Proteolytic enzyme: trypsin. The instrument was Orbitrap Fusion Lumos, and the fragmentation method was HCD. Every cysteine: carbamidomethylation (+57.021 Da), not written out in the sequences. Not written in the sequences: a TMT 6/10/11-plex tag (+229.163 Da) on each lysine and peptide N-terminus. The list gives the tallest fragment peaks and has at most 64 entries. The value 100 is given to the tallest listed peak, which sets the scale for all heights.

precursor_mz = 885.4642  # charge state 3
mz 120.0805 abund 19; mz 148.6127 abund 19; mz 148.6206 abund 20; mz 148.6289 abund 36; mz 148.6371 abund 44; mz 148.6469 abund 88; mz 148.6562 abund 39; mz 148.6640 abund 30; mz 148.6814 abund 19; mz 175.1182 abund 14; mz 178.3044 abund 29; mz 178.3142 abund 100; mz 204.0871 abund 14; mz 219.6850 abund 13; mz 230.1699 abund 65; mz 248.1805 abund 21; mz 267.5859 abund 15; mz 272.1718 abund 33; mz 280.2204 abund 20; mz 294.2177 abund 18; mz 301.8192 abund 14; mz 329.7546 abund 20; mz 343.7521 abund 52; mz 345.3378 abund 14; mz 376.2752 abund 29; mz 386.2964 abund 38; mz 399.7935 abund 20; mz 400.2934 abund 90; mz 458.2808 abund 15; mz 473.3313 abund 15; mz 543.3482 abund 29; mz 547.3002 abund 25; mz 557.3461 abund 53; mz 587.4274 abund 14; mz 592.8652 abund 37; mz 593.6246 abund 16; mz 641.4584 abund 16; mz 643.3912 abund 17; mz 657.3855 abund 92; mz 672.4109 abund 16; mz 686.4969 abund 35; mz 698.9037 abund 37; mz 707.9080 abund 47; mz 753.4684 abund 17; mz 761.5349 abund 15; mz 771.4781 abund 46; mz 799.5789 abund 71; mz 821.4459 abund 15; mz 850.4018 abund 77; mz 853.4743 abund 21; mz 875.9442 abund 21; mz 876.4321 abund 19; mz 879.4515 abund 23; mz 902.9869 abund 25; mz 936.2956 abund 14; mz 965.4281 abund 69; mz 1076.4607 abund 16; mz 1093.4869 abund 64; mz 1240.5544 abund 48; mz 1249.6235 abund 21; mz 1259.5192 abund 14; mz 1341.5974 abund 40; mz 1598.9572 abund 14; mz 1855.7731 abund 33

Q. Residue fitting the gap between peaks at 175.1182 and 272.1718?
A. The gap is 97.0536, which matches proline (P), residue mass 97.0528.

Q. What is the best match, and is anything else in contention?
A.
1) KVIPGCAETFQDSSEFQPR | 99%

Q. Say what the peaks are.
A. F immonium = 120.0805, y1 = 175.1182, whole tag = 230.1699, y2 = 272.1718, b1²⁺ = 294.2177, b2²⁺ = 343.7521, b3²⁺ = 400.2934, y4 = 547.3002, b6²⁺ = 557.3461, b1 = 587.4274, b7²⁺ = 592.8652, b8²⁺ = 657.3855, b2 = 686.4969, b9-H2O²⁺ = 698.9037, b9²⁺ = 707.9080, b3 = 799.5789, y7 = 850.4018, parent-H2O³⁺ = 879.4515, b12²⁺ = 902.9869, y8 = 965.4281, y9-NH3 = 1076.4607, y9 = 1093.4869, y10 = 1240.5544, y11 = 1341.5974, y16 = 1855.7731

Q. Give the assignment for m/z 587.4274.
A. m/z 587.4274 corresponds to b1, i.e. the first residue (K), charge 1+.

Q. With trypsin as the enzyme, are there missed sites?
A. 1, on the C-terminal side of K1.